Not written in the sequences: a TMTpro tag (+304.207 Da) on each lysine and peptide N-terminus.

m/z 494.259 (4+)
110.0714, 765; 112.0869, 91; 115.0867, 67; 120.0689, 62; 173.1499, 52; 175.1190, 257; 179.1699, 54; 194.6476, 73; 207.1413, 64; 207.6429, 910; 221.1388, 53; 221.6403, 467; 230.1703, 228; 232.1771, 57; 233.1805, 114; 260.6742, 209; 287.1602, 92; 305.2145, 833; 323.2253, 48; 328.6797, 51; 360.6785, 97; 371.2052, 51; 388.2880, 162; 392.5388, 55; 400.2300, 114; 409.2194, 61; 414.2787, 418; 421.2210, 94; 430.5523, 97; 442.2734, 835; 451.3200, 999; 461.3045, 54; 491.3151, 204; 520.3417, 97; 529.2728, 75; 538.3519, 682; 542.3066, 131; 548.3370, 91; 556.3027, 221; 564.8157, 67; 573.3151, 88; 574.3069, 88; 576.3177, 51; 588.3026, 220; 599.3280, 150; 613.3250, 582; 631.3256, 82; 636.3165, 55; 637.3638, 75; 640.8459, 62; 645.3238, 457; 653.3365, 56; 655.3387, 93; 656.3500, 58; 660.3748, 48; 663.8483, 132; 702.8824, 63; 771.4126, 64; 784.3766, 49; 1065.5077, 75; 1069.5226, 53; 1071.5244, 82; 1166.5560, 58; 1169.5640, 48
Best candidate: HMM[Oxidation]IRGENM[Oxidation]SK
Confidence: 98%
Mods: oxidation on M3 and oxidation on M9 | Chemical formula: C69[13C]14H142N20[15N]4O24S3 | Calculated mass: 1973.0142 Da | Explained intensity: 55% | Bond coverage: 7 of 10 | From protein: Asparagine--tRNA ligase, cytoplasmic (NARS1, O43776) | Taxon: Homo sapiens | Residues whose order the peaks leave open: I4-E7
Ions assigned:
110.0714, 765 immonium H; 112.0869, 91 immonium R-17; 115.0867, 67 unknown; 120.0689, 62 unknown; 173.1499, 52 unknown; 175.1190, 257 unknown; 179.1699, 54 unknown; 194.6476, 73 unknown; 207.1413, 64 unknown; 207.6429, 910 unknown; 221.1388, 53 unknown; 221.6403, 467 b1^2; 230.1703, 228 unknown; 232.1771, 57 unknown; 233.1805, 114 unknown; 260.6742, 209 y2-18^2; 287.1602, 92 b2^2; 305.2145, 833 cleaved tag; 323.2253, 48 unknown; 328.6797, 51 unknown; 360.6785, 97 b3^2; 371.2052, 51 unknown; 388.2880, 162 unknown; 392.5388, 55 b7^3; 400.2300, 114 unknown; 409.2194, 61 unknown; 414.2787, 418 a1; 421.2210, 94 unknown; 430.5523, 97 b8^3; 442.2734, 835 b1; 451.3200, 999 y1; 461.3045, 54 unknown; 491.3151, 204 unknown; 520.3417, 97 y2-18; 529.2728, 75 unknown; 538.3519, 682 y2; 542.3066, 131 unknown; 548.3370, 91 unknown; 556.3027, 221 unknown; 564.8157, 67 unknown; 573.3151, 88 b2; 574.3069, 88 unknown; 576.3177, 51 unknown; 588.3026, 220 b7^2; 599.3280, 150 unknown; 613.3250, 582 unknown; 631.3256, 82 unknown; 636.3165, 55 b8-18^2; 637.3638, 75 unknown; 640.8459, 62 unknown; 645.3238, 457 b8^2; 653.3365, 56 unknown; 655.3387, 93 unknown; 656.3500, 58 b3-64; 660.3748, 48 unknown; 663.8483, 132 unknown; 702.8824, 63 unknown; 771.4126, 64 unknown; 784.3766, 49 unknown; 1065.5077, 75 unknown; 1069.5226, 53 unknown; 1071.5244, 82 unknown; 1166.5560, 58 unknown; 1169.5640, 48 unknown

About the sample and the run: Sample species: Homo sapiens. Sample conditions: strain: LNCaP; material: nuclear lysate. The sample was digested using trypsin. The instrument in this experiment was Orbitrap Exploris 480; ions were fragmented by HCD.